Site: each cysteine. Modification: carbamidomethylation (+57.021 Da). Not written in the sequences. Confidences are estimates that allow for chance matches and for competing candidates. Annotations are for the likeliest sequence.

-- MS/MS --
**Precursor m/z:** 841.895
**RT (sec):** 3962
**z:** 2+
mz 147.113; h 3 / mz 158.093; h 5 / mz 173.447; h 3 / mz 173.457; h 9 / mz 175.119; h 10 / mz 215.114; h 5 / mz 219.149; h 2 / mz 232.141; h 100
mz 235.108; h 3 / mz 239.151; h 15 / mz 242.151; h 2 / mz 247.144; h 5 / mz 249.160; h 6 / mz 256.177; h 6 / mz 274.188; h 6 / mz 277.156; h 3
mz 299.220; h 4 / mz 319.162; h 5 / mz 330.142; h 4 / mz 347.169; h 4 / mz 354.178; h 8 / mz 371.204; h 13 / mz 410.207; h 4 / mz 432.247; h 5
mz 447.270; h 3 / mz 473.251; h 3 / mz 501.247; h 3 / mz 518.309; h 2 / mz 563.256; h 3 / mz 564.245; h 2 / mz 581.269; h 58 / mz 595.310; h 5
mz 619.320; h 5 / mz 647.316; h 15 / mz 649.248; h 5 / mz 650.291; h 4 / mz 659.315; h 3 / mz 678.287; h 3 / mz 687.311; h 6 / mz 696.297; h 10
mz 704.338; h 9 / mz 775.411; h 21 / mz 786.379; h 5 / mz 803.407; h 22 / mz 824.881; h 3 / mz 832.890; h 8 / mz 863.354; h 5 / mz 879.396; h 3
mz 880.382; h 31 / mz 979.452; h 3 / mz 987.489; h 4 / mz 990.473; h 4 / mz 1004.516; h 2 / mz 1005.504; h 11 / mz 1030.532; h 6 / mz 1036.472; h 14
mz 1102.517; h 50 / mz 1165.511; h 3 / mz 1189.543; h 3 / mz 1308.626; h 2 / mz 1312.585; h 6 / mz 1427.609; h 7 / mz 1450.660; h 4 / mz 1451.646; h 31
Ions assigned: 175.119 y1; 232.141 y2; 347.169 y3; 581.269 y5; 696.297 y6; 880.382 y8; 979.452 y9; 1036.472 y10; 1165.511 y11; 1312.585 y12; 1427.609 y13; 256.177 b2; 371.204 b3; 647.316 b5; 704.338 b6; 803.407 b7; 987.489 b9; 1102.517 b10; 1189.543 b11; 1451.646 b13; 158.093 y1-NH3; 215.114 y2-NH3; 330.142 y3-NH3; 563.256 y5-H2O; 564.245 y5-NH3; 678.287 y6-H2O; 863.354 y8-NH3; 239.151 b2-NH3; 354.178 b3-NH3; 501.247 b4-NH3; 687.311 b6-NH3; 786.379 b7-NH3; 619.320 a5; 775.411 a7; 832.890 precursor-H2O(2+); 235.108 int. SF; 649.248 int. PSN[Deamidated]SFD
Peptide: VRDFEGVPSN[Deamidated]SFDGR, secure
Mods: deamidation on N10
Chemical formula: C72H107N21O26
Matched intensity: 81%
Backbone bonds with an ion: 12 of 14
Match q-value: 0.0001
Source protein: Large ribosomal subunit protein uL5 (rplE, Q8RIG8)
Position in protein: 115-129
Residues the ladder does not order: V1-R2, P8-S9

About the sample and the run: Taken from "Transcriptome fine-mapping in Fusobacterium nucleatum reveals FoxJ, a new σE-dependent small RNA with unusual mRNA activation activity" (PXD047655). Material from Fusobacterium nucleatum subsp. nucleatum ATCC 23726 was analysed. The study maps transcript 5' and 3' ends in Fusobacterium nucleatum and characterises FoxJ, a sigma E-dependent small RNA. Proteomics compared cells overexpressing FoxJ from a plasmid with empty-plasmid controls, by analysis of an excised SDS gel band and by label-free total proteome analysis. Sample conditions: strain: ATCC 23726; material: cells; genome: NZ_CP028109.1. Peptides were generated by digestion with trypsin. Tandem mass spectra were obtained on Orbitrap Fusion by means of HCD fragmentation.